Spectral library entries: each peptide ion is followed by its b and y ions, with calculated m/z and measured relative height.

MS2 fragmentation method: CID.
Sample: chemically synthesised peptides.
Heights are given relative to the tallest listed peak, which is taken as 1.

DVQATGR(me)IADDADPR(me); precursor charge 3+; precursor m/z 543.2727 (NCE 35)
189.1346/0.03 [y1]
215.1026/0.10 [b2]
286.1874/1.00 [y2]
343.1612/0.15 [b3]
351.6563/0.02 [y6++]
371.6957/0.11 [b7++]
387.1748/0.04 [y7++]
401.2143/0.10 [y3]
414.1983/0.21 [b4]
428.2378/0.19 [b8++]
443.7169/0.03 [y8++]
463.7563/0.53 [b9++]
472.2514/0.70 [y4]
515.2460/0.17 [b5]
521.2698/0.20 [b10++]
528.7753/0.03 [y9++]
557.2860/0.29 [y10++]
578.7833/0.18 [b11++]
587.2784/0.10 [y5]
607.8098/0.36 [y11++]
614.3018/0.32 [b12++]
643.3284/0.67 [y12++]
671.8153/0.72 [b13++]
702.3053/0.38 [y6]
707.3577/0.65 [y13++]
742.3842/0.05 [b7]
773.3424/0.13 [y7]
855.4683/0.07 [b8]
886.4265/0.02 [y8]
926.5054/0.07 [b9]
1041.5323/0.01 [b10]

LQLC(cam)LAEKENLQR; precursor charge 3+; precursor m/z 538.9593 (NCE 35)
242.1499/0.10 [b2]
355.2340/0.02 [b3]
458.7460/0.01 [y7++]
494.2645/0.03 [y8++]
530.3045/0.01 [y4]
550.8066/0.01 [y9++]
630.8219/0.15 [y10++]
659.3471/0.01 [y5]
687.3639/1.00 [y11++]
751.3932/0.08 [y12++]

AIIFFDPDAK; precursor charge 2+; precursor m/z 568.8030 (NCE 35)
185.1284/0.14 [b2]
218.1499/0.03 [y2]
298.2125/0.28 [b3]
420.2003/0.02 [y7++]
430.2296/0.14 [y4]
445.2809/0.23 [b4]
476.7424/1.00 [y8++]
533.2844/0.04 [y9++]
545.2566/0.24 [y5]
592.3494/0.12 [b5]
692.3250/0.66 [y6]
707.3763/0.11 [b6]
839.3934/0.94 [y7]
919.4560/0.03 [b8]
952.4775/0.62 [y8]
990.4931/0.05 [b9]

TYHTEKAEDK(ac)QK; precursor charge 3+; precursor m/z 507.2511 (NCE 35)
265.1183/0.12 [b2]
380.6954/0.08 [y6++]
402.1772/0.15 [b3]
416.2034/0.05 [b7++]
445.2769/0.25 [y3]
480.7247/0.22 [b8++]
538.2382/0.14 [b9++]
560.3038/0.75 [y4]
623.2910/0.03 [b10++]
628.3175/1.00 [y10++]
632.2675/0.05 [b5]
687.3203/0.08 [b11++]
689.3464/0.10 [y5]
709.8492/0.07 [y11++]
760.3835/0.14 [y6]

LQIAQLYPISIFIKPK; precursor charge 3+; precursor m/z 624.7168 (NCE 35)
242.1499/0.12 [b2]
243.1759/0.01 [y4++]
355.2340/0.03 [b3]
426.2711/0.01 [b4]
521.8366/0.03 [y9++]
603.3683/0.04 [y10++]
659.9103/0.03 [y11++]
667.4138/0.01 [b6]
723.9396/0.07 [y12++]
759.4581/0.35 [y13++]
816.0002/1.00 [y14++]
830.4771/0.01 [b7]
832.5291/0.02 [y7]
880.0295/0.03 [y15++]
1042.6659/0.02 [y9]

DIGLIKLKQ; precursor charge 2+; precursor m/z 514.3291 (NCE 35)
147.0764/0.05 [y1]
229.1183/0.22 [b2]
258.6788/0.05 [y4++]
275.1714/0.09 [y2]
286.1397/0.42 [b3]
315.2209/0.04 [y5++]
371.7629/0.23 [y6++]
377.2471/0.05 [b7++]
388.2554/0.12 [y3]
399.2238/0.35 [b4]
400.2737/1.00 [y7++]
441.2946/0.15 [b8++]
456.8157/0.54 [y8++]
516.3504/0.03 [y4]
629.4344/0.86 [y5]
640.4028/0.08 [b6]
742.5186/0.12 [y6]
753.4869/0.31 [b7]
799.5400/0.92 [y7]
881.5818/0.76 [b8]

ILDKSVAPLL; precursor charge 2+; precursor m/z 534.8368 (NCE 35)
227.1754/0.13 [b2]
245.1860/0.04 [y2]
342.2387/0.74 [y3]
413.2758/0.69 [y4]
469.2895/0.45 [b9++]
470.2973/0.20 [b4]
478.2948/0.01 [y9++]
512.3442/0.03 [y5]
557.3293/0.01 [b5]
599.3763/0.02 [y6]
656.3978/0.22 [b6]
727.4713/1.00 [y7]
824.4876/0.06 [b8]
842.4982/0.46 [y8]
937.5717/0.18 [b9]
955.5823/0.03 [y9]

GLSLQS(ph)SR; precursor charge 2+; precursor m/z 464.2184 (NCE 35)
171.1128/0.02 [b2]
175.1190/0.02 [y1]
258.1448/0.02 [b3]
262.1510/0.02 [y2]
371.2289/0.02 [b4]
379.1656/0.12 [y6++]
429.1494/0.06 [y3]
435.7077/1.00 [y7++]
499.2875/0.02 [b5]
557.2079/0.04 [y4]
666.2858/0.04 [b6]
670.2920/0.02 [y5]
757.3240/0.08 [y6]

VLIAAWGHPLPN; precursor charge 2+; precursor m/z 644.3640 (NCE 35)
213.1598/0.13 [b2]
230.1135/0.33 [y2]
326.2438/0.10 [b3]
397.2809/0.11 [b4]
440.2504/0.15 [y4]
446.2272/0.02 [y8++]
468.3181/0.22 [b5]
481.7458/0.01 [y9++]
529.8109/0.04 [b10++]
538.2878/0.37 [y10++]
577.3093/0.08 [y5]
578.3373/0.09 [b11++]
594.8298/0.02 [y11++]
634.3307/0.44 [y6]
654.3973/0.20 [b6]
711.4188/0.05 [b7]
820.4100/0.61 [y7]
848.4777/0.16 [b8]
891.4471/0.41 [y8]
945.5305/0.02 [b9]
962.4843/0.41 [y9]
1058.6145/1.00 [b10]
1075.5684/0.23 [y10]

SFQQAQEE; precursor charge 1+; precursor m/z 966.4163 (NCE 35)
363.1663/0.01 [b3]
405.1616/0.04 [y3]
476.1987/0.08 [y4]
491.2249/0.08 [b4]
562.2620/0.25 [b5]
604.2573/0.14 [y5]
690.3206/0.40 [b6]
819.3632/1.00 [b7]

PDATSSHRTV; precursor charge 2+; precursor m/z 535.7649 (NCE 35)
213.0870/0.17 [b2]
219.1339/0.03 [y2]
284.1241/0.16 [b3]
343.6826/0.05 [y6++]
375.2350/0.16 [y3]
385.1718/0.08 [b4]
394.2065/0.04 [y7++]
426.7016/0.17 [b8++]
429.7250/1.00 [y8++]
472.2038/0.05 [b5]
477.2254/0.33 [b9++]
487.2385/0.18 [y9++]
512.2939/0.24 [y4]
599.3260/0.26 [y5]
686.3580/0.45 [y6]
696.2947/0.09 [b7]
787.4057/0.26 [y7]
852.3959/0.05 [b8]
858.4428/0.24 [y8]
973.4697/0.08 [y9]

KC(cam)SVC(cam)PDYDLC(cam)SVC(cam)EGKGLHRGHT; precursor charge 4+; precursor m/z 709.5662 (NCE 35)
289.1329/0.01 [b2]
304.1566/0.01 [y5++]
318.1356/0.01 [b5++]
376.1649/0.03 [b3]
389.2094/0.02 [y7++]
417.8719/0.01 [y11+++]
424.1755/0.02 [b7++]
450.8947/0.02 [y12+++]
453.2568/0.01 [y8++]
470.2470/0.02 [y4]
475.2333/0.10 [b4]
479.9054/0.03 [y13+++]
481.7676/0.03 [y9++]
505.7072/0.02 [b8++]
533.2489/0.14 [y14+++]
546.2889/0.03 [y10++]
563.2206/0.05 [b9++]
570.9436/0.16 [y15+++]
607.3059/0.05 [y5]
609.2859/0.07 [y16+++]
619.7626/0.07 [b10++]
626.3042/0.21 [y11++]
635.2640/0.30 [b5]
663.6404/0.15 [y17+++]
675.8384/0.20 [y12++]
686.9511/0.06 [b17+++]
699.7780/0.08 [b11++]
719.3544/0.22 [y13++]
720.3900/0.23 [y6]
732.3168/0.01 [b6]
734.3336/0.40 [y19+++]
743.2940/0.01 [b12++]
777.4114/0.04 [y7]
787.6771/0.11 [y20+++]
789.3392/0.02 [b20+++]
792.8282/0.01 [b13++]
799.3698/1.00 [y14++]
820.7000/0.02 [y21+++]
841.3730/0.02 [b21+++]
847.3437/0.21 [b7]
849.7106/0.04 [y22+++]
855.9117/0.41 [y15++]
903.0542/0.34 [y23+++]
905.5064/0.07 [y8]
906.0664/0.15 [b23+++]
913.4252/0.46 [y16++]
962.5279/0.02 [y9]
994.9569/0.24 [y17++]
1010.4070/0.04 [b8]
1052.4703/0.04 [y18++]
1058.4337/0.02 [b18++]
1091.5704/0.02 [y10]
1100.9967/0.22 [y19++]
1114.9758/0.01 [b19++]
1125.4340/0.14 [b9]
1181.0121/0.05 [y20++]
1230.5463/0.02 [y21++]
1238.5181/0.05 [b10]